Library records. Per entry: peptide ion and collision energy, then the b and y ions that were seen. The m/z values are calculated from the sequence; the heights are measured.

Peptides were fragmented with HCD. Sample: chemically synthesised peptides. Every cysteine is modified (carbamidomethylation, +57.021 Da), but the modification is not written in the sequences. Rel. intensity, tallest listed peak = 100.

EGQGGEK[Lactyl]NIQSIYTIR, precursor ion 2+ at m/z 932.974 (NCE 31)
175.119   53 [y1], 187.071   16 [b2], 288.203   21 [y2], 315.130   9 [b3], 372.151   12 [b4]
389.251   45 [y3], 429.173   12 [b5], 552.314   77 [y4], 554.311   10 [y9 2+], 558.215   16 [b6]
600.778   2 [b11 2+], 654.370   1 [y10 2+], 657.320   2 [b12 2+], 665.398   19 [y5], 752.430   66 [y6]
758.332   4 [b7], 868.452   4 [y15 2+], 872.374   3 [b8], 880.489   100 [y7], 985.458   6 [b9]
993.573   46 [y8], 1107.616   63 [y9], 1113.517   8 [b10], 1200.549   1 [b11], 1307.732   29 [y10]
1313.633   1 [b12], 1436.774   11 [y11], 1493.796   14 [y12], 1550.817   17 [y13]

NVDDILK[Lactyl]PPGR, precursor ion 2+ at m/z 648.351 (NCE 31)
175.119   41 [y1], 214.119   20 [b2], 232.140   20 [y2], 329.146   7 [b3], 329.193   6 [y3]
370.227   6 [y6 2+], 426.246   100 [y4], 444.173   18 [b4], 484.258   1 [b8 2+], 557.257   14 [b5]
626.362   18 [y5], 670.341   5 [b6], 739.446   27 [y6], 852.530   6 [y7], 967.557   11 [y8]
1082.584   31 [y9]

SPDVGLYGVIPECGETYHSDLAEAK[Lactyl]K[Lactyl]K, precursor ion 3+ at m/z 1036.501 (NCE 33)
147.113   8 [y1], 185.092   16 [b2], 300.119   100 [b3], 347.229   45 [y2], 399.187   15 [b4]
456.209   22 [b5], 547.345   22 [y3], 569.293   23 [b6], 618.382   19 [y4], 635.836   5 [y10 2+]
732.356   8 [b7], 747.425   13 [y5], 789.378   7 [b8], 818.462   12 [y6], 888.446   9 [b9]
931.546   15 [y7], 1001.530   3 [b10], 1046.573   13 [y8], 1133.605   31 [y9], 1270.664   31 [y10]
1433.727   9 [y11], 1534.775   11 [y12], 1720.839   9 [y14]